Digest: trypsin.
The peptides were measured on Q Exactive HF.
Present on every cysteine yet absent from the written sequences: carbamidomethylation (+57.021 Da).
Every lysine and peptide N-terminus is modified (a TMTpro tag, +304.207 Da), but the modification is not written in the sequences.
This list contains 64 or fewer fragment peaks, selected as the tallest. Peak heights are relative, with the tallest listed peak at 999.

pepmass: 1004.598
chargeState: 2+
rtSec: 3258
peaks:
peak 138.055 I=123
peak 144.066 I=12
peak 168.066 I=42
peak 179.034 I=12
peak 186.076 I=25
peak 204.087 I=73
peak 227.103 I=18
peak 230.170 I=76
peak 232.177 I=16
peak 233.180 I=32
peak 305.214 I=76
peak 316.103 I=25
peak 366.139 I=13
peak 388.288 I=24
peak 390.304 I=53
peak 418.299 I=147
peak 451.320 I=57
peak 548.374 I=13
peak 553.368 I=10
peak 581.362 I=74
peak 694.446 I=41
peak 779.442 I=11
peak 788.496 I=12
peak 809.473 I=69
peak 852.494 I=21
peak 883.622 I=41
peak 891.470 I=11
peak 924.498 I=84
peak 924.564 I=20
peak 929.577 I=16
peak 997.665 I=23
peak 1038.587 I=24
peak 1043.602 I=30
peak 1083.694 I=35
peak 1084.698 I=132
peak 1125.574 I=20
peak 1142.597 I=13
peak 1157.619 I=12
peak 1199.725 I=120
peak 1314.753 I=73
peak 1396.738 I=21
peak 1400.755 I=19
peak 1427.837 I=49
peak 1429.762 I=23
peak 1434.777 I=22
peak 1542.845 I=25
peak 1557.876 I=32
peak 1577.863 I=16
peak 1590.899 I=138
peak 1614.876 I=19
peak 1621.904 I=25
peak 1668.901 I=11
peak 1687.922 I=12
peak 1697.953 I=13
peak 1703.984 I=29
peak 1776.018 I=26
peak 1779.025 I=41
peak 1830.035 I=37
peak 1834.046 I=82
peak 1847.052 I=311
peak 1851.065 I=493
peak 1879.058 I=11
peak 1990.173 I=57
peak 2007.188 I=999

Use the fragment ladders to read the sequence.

Neutral precursor mass: 2007.181 Da, from m/z 1004.598 at charge 2+.

y series, C-terminal residue first, counted from water plus a proton (19.018):
y1 451.320: +432.302 = K(+304.21)
y2 883.622: +432.302 = K(+304.21)
y3 997.665: +114.043 = N
y4 1084.698: +87.033 = S
y5 1199.725: +115.027 = D
y6 1314.753: +115.028 = D
y7 1427.837: +113.084 = L/I
y8 1590.899: +163.062 = Y
How far from the last y ion to MH+? 417.29 = L/I with the terminal +304.21

Reading from the N-terminal end, the b series starts at a proton (1.007):
b1 418.299: +417.292 = L/I with the terminal +304.21
b2 581.362: +163.063 = Y
b3 694.446: +113.084 = L/I
b4 809.473: +115.027 = D
b5 924.498: +115.025 = D
b7 1125.574: +201.076 = possibly N + S (order not shown)
b8 1557.876: +432.302 = K(+304.21)
Spacing between the final b ion and MH+ minus water: 432.30 = K(+304.21)

The peptide that matches is IYIDDSNKK, with a calculated mass of 2007.182 Da. The ladders do not distinguish L from I.

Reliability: 0.99
Identified fragments: y1 at 451.32, y2 at 883.62, y3 at 997.67, y4 at 1084.70, y5 at 1199.73, y6 at 1314.75, y7 at 1427.84, y8 at 1590.90, b1 at 418.30, b2 at 581.36, b3 at 694.45, b4 at 809.47, b5 at 924.50, b7 at 1125.57, b8 at 1557.88, b8^2 at 779.44, a1 at 390.30, a2 at 553.37, tag ion at 305.21